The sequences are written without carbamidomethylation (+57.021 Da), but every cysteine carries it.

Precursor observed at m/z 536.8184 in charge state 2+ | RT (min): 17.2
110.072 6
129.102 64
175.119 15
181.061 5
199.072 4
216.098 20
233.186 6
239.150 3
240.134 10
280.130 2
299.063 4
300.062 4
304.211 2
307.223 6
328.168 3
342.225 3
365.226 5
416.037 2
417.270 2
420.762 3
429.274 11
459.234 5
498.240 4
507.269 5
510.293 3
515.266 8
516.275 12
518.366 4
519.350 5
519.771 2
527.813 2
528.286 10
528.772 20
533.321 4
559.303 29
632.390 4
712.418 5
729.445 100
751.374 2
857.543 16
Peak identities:
mz,ion
729.445,y6
216.098,b2
857.543,y7
175.119,y1
429.274,y7++
365.226,y6++
712.418,y6-NH3
533.321,y4
632.390,y5
199.072,b2-NH3
420.762,y7-NH3++
328.168,int PVM
527.813,parent-H2O++
Candidate: SQKPVMVKR
Probability: 99%
Modifications: none | Precursor mass error: -0.0 ppm | Share of listed intensity explained: 45% | Organism: Homo sapiens | Precursor neutral mass: 1071.622 Da | Stretches of unproven order: S1-Q2, M6-K8

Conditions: The sample was obtained from Homo sapiens. Conditions of this sample: strain: BT245; material: cells; genotype: H3K27M mutant (parental); health: diffuse midline glioma, H3K27-altered; treatment: untreated; medium: tumour stem medium; extract: HLA class I immunoprecipitation (W6/32). Take into account that no protease digestion was applied to these peptides. Precursors were fragmented using HCD; instrument: Orbitrap Exploris 480.